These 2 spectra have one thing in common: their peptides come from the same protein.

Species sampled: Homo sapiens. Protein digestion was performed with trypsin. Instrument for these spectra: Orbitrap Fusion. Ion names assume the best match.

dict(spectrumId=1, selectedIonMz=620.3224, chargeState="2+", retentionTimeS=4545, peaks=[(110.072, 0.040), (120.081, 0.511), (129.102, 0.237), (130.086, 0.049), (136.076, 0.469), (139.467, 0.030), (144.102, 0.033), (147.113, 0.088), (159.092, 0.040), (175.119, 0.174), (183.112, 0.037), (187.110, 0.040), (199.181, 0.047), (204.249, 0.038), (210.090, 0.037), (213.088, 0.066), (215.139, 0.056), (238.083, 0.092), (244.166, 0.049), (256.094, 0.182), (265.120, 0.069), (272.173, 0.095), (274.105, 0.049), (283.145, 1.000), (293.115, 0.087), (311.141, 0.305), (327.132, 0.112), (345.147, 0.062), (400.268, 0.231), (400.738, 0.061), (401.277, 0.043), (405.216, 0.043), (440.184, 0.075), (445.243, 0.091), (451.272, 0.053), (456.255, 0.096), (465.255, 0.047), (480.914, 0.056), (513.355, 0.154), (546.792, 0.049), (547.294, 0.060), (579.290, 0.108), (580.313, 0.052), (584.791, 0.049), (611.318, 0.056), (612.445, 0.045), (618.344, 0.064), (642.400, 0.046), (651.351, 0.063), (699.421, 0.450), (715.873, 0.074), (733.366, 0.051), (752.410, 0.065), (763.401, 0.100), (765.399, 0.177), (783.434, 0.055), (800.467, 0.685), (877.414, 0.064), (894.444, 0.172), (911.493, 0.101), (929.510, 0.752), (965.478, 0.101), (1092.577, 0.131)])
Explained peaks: 147.11 [y1], 400.27 [y3], 513.36 [y4], 642.40 [y5], 699.42 [y6], 800.47 [y7], 400.74 [y7++], 929.51 [y8], 465.26 [y8++], 1092.58 [y9], 546.79 [y9++], 311.14 [b2], 440.18 [b3], 129.10 [y1-H2O], 130.09 [y1-NH3], 783.43 [y7-NH3], 911.49 [y8-H2O], 456.26 [y8-H2O++], 283.15 [a2], 611.32 [precursor-H2O++], 265.12 [YE-CO internal], 293.12 [YE internal], 120.08 [immonium F], 136.08 [immonium Y], 547.29 [y9++ 13C]
Candidate: FYETGEIPRK (confidence 99%)

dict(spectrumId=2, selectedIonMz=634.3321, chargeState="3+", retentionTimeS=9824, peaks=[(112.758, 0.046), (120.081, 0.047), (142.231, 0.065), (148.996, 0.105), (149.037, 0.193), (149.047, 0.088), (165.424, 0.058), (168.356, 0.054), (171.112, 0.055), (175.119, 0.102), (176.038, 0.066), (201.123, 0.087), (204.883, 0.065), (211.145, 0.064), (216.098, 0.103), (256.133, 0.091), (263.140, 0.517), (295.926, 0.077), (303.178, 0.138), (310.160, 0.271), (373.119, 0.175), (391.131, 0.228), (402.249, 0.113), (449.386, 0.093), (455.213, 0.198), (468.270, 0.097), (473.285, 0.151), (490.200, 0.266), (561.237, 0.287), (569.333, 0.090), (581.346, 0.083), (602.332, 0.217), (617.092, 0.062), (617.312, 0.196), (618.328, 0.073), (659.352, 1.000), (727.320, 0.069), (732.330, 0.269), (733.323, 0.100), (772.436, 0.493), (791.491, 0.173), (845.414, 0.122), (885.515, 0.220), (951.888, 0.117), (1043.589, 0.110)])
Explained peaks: 175.12 [y1], 303.18 [y3], 402.25 [y4], 473.29 [y5], 602.33 [y6], 659.35 [y7], 772.44 [y8], 885.52 [y9], 1043.59 [y11], 176.04 [b1], 391.13 [b3], 490.20 [b4], 561.24 [b5], 373.12 [b3-H2O], 727.32 [b7-H2O], 171.11 [VA internal], 201.12 [SL internal], 216.10 [SQ internal], 569.33 [PSLSAL internal]
Candidate: (+27.99)-M(+15.99)SQVAPSLSALIGEAVGAR (confidence 85%)

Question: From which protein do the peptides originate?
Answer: Nucleolar protein 56 (NOP56, O00567).

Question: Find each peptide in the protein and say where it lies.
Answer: MSQVAPSLSALIGEAVGAR (289-307), FYETGEIPRK (407-416).

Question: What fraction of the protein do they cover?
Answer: 29 of 594 residues (5%).